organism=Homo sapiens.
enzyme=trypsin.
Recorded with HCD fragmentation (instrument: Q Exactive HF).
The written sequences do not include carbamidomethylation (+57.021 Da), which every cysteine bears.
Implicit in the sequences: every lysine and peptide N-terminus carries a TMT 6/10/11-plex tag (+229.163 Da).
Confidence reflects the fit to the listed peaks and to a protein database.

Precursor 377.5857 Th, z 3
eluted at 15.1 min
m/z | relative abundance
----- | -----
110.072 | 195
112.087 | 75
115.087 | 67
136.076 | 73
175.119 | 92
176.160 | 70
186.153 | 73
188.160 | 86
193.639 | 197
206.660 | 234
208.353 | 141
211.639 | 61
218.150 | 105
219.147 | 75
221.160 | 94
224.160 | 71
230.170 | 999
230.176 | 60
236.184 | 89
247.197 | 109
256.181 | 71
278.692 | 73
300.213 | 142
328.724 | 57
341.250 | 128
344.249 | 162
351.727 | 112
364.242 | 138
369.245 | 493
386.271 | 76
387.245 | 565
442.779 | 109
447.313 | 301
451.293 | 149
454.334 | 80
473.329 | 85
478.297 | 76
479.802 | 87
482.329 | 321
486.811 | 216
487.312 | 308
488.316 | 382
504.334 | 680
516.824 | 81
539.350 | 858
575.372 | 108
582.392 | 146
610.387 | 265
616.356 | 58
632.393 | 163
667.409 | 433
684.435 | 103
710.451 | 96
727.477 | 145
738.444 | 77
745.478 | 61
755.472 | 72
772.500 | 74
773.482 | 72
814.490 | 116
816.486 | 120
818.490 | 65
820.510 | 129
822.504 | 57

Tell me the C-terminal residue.
The residue is lysine (K).

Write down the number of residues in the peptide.
7 residues in total.

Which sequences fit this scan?
1. RLGAGAK (99%)

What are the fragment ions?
{"R-17 immonium": 112.087, "b1^2+": 193.639, "y2^2+": 224.160, "intact tag": 230.170, "b3^2+": 278.692, "b1": 386.271, "y2": 447.313, "b2-17": 482.329, "y3-17": 487.312, "y3": 504.334, "b3-17": 539.350, "y4": 575.372, "b4-17": 610.387, "y5": 632.393, "b5-17": 667.409, "b5": 684.435, "a6": 727.477, "b6-17": 738.444, "y6": 745.478, "b6": 755.472}

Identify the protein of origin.
Probable ATP-dependent RNA helicase DDX52 (DDX52, Q9Y2R4), residues 9 to 15.

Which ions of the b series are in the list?
b1, b3, b5 and b6.